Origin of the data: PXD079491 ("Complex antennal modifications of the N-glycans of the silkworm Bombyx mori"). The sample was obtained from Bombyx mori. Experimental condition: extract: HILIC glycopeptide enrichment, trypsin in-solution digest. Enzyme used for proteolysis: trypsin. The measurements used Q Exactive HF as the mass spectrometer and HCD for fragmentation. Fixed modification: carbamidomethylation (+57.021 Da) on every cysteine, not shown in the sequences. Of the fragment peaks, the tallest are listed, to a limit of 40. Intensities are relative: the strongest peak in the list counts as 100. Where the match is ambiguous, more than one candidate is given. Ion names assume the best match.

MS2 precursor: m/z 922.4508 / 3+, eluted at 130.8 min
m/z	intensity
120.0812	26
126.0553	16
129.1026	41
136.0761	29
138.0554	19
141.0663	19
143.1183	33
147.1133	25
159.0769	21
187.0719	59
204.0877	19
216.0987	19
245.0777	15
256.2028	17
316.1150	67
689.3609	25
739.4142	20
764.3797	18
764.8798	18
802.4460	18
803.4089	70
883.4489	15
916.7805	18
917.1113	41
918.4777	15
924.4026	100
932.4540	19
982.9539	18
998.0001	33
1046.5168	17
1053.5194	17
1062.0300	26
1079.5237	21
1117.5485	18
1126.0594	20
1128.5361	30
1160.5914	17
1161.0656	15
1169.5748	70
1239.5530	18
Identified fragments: 147.1133: y1 +K, 689.3609: y6, 802.4460: y7 +L, 1046.5168: y9 +ED, 187.0719: b2 +AD, 316.1150: b3 +E, 129.1026: y1-H2O, 159.0769: a2, 916.7805: precursor-NH3+++, 120.0812: imm. F, 917.1113: precursor-NH3+++ 13C
Best candidate: ADELSQQTQTNFDKLEDLGQQTQK
P(correct): 90%
Modified residues: none
Elemental formula: C115H185N33O46
Monoisotopic mass: 2764.3151 Da
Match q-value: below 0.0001
Protein match: Uncharacterized protein (A0A8R2M5H8)
Residues: 606-629
Probably co-isolated: AYHEQLSVAEITNACFEPANQM(ox)VK/3 at m/z 922.78, with 803.4089: y7, 932.4540: y8, 1079.5237: y9, 1128.5361: b10, 1239.5530: y10